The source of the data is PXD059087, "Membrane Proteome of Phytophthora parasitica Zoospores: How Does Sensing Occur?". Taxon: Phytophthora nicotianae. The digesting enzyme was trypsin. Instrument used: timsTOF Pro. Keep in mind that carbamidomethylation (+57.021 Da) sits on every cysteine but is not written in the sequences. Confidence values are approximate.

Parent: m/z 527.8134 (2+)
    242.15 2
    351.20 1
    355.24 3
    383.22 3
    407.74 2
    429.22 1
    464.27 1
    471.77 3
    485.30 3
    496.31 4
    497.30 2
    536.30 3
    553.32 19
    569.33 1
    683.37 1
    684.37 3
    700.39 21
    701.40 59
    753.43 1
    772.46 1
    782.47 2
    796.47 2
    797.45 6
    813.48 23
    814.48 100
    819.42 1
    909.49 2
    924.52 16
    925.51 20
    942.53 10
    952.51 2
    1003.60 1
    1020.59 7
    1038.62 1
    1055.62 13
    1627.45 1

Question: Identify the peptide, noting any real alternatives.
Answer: {"LQLFGLHAR": "99%"}

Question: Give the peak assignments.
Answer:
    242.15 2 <b2>
    351.20 1 <unknown>
    355.24 3 <b3>
    383.22 3 <y3>
    407.74 2 <unknown>
    429.22 1 <unknown>
    464.27 1 <unknown>
    471.77 3 <unknown>
    485.30 3 <unknown>
    496.31 4 <y4>
    497.30 2 <unknown>
    536.30 3 <y5-17>
    553.32 19 <y5>
    569.33 1 <unknown>
    683.37 1 <y6-17>
    684.37 3 <unknown>
    700.39 21 <y6>
    701.40 59 <unknown>
    753.43 1 <unknown>
    772.46 1 <unknown>
    782.47 2 <unknown>
    796.47 2 <y7-17>
    797.45 6 <unknown>
    813.48 23 <y7>
    814.48 100 <unknown>
    819.42 1 <unknown>
    909.49 2 <unknown>
    924.52 16 <y8-17>
    925.51 20 <unknown>
    942.53 10 <unknown>
    952.51 2 <unknown>
    1003.60 1 <unknown>
    1020.59 7 <unknown>
    1038.62 1 <unknown>
    1055.62 13 <unknown>
    1627.45 1 <unknown>

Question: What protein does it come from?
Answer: ATP synthase F1, delta subunit (AM587_10004039, W2HKT2), residues 47 to 55.